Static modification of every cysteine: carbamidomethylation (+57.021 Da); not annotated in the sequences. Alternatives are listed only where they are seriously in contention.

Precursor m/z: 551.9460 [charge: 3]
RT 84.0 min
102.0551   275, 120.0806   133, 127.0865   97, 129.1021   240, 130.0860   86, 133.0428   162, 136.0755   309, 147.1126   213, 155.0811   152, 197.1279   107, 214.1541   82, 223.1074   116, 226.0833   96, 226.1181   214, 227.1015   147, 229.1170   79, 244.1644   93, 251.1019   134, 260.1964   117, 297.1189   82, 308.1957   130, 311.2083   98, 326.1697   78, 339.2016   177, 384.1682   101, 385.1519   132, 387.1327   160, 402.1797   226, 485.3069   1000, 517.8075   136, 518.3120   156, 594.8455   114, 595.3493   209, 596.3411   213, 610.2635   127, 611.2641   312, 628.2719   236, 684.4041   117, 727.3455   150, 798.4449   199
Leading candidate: QICPEVENAQPGALK, very high, 99%
Formula: C70H116N20O24S; Intensity explained: 68%; Protein match: Medium-chain acyl-CoA ligase ACSF2, mitochondrial (ACSF2, Q96CM8); Taxon: Homo sapiens; Observed mass: 1652.816 Da
Identified fragments:
m/z 485.31: y(5)
m/z 102.06: imm(E)
m/z 129.10: y(1)-H2O
m/z 628.27: b(5)
m/z 402.18: b(3)
m/z 226.12: internal QP
m/z 596.34: y(6)-NH3
m/z 147.11: y(1)
m/z 798.44: y(8)
m/z 339.20: internal PGAL
m/z 133.04: imm(C(cam))
m/z 387.13: internal CPE
m/z 155.08: internal PG
m/z 727.35: b(6)
m/z 227.10: internal PE
m/z 385.15: b(3)-NH3
m/z 610.26: b(5)-H2O
m/z 260.20: y(2)
m/z 684.40: y(7)
m/z 384.17: b(3)-H2O
m/z 127.09: internal PG-CO
m/z 130.09: y(1)-NH3
m/z 214.15: a(2)
m/z 229.12: internal EV
m/z 326.17: internal PEV

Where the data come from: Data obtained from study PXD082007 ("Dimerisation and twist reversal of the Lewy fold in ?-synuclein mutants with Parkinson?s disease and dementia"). organism=Homo sapiens. Sarkosyl-insoluble pellets dissolved in hexafluoroisopropanol, dried, reduced/alkylated in urea, digested with Lys-C then trypsin, desalted on C18/Poros R3 stage tips; label-free LC-MS/MS on Q Exactive Plus Orbitrap. Conditions of this sample: material: brain; extract: sarkosyl-insoluble fraction; method: label-free LC-MS/MS, Q Exactive Plus. The sample was digested using trypsin. Precursors were fragmented using HCD.